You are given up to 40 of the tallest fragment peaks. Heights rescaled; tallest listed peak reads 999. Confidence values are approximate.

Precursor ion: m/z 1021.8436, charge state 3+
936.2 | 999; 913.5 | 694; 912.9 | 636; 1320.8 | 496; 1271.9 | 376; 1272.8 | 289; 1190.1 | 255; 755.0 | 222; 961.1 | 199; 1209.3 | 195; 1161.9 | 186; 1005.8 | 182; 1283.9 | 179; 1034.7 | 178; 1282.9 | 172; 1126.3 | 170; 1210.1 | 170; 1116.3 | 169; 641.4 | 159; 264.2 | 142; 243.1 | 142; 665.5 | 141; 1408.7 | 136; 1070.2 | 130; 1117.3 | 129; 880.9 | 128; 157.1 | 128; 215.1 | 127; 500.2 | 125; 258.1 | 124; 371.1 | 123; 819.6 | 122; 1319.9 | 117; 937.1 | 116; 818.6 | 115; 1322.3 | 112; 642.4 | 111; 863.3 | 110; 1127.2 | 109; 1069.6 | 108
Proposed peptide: LEQEFGEYFTAIVQGDSLEEIYNKIK - good, 90%
Elemental formula: C140H211N31O46
Calculated mass: 3062.5124 Da
Precursor mass error: -1.1 ppm
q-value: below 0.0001
Species: Mus musculus
Measured neutral mass: 3062.509 Da
Order taken from the database: L1-E2, G6-E7, T10-I12, V13-Q14, G15-I21, Y22-K26
Fragment matches:
215.1	a2
243.1	b2
371.1	b3
500.2	b4
665.5	y5
818.6	y14++
819.6	b14-H2O++
961.1	y17++
1034.7	y18++
1070.2	b19-H2O++
1116.3	y19++
1126.3	b9-NH3
1127.2	b9-NH3 M+1
1209.3	y21++
1282.9	y22++
1408.7	y12

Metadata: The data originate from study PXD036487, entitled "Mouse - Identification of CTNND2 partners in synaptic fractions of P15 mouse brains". Biological source: Mus musculus. The sample: strain: Swiss; material: brain synaptic membrane fraction; time: postnatal day 15. Digestion: trypsin. Fragmentation by HCD; spectra measured on Orbitrap Fusion. Fragment tolerance: 0.5 m/z.